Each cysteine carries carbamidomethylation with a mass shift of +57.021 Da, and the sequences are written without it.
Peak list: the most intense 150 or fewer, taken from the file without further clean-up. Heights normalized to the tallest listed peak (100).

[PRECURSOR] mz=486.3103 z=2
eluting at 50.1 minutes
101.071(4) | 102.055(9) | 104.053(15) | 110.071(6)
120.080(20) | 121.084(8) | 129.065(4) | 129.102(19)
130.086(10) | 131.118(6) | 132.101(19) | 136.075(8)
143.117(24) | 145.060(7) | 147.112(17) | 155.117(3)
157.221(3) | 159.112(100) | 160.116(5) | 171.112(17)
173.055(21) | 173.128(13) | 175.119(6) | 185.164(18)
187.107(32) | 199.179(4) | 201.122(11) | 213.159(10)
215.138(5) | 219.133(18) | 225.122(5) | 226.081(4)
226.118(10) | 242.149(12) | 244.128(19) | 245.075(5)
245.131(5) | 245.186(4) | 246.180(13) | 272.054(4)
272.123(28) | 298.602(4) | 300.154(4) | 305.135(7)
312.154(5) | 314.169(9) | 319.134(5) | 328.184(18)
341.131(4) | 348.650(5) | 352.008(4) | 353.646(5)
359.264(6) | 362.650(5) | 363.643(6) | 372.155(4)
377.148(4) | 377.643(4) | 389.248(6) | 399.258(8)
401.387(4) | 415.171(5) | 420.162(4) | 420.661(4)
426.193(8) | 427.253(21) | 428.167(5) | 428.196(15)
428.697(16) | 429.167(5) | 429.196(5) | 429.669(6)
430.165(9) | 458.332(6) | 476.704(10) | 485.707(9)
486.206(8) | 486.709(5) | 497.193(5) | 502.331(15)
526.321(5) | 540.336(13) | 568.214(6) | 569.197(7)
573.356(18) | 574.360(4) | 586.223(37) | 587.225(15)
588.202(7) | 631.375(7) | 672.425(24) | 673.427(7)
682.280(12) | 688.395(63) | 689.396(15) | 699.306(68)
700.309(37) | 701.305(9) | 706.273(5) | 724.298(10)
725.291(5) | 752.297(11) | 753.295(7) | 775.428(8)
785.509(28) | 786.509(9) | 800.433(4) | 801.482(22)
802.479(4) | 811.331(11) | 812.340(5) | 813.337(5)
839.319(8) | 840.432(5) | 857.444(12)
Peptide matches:
  SVIVDVLVK (confidence 99%)
Mods: none | Protein: Adhesion G protein-coupled receptor B2-like isoform X1 (LOC116303512, A0A6P8IPX3) | Protein positions: 520-528 | Observed mass: 970.606 Da | Peptide ends: one end was not made by the enzyme | Order not fixed by the main ion series: S1-V2
Fragment ions: 147.112 y1 | 246.180 y2 | 359.264 y3 | 458.332 y4 | 573.356 y5 | 672.425 y6 | 785.509 y7 | 187.107 b2 | 399.258 b4 | 129.102 y1-H2O | 130.086 y1-NH3 | 159.112 a2 | 314.169 int VDV | 328.184 int IVD | 427.253 int VIVD | 160.116 a2 isotope | 574.360 y5 isotope | 673.427 y6 isotope | 786.509 y7 isotope

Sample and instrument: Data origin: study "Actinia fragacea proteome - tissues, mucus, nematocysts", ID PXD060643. The analysed material came from Actinia fragacea. The digesting enzyme was trypsin. The measurements were made on Q Exactive HF.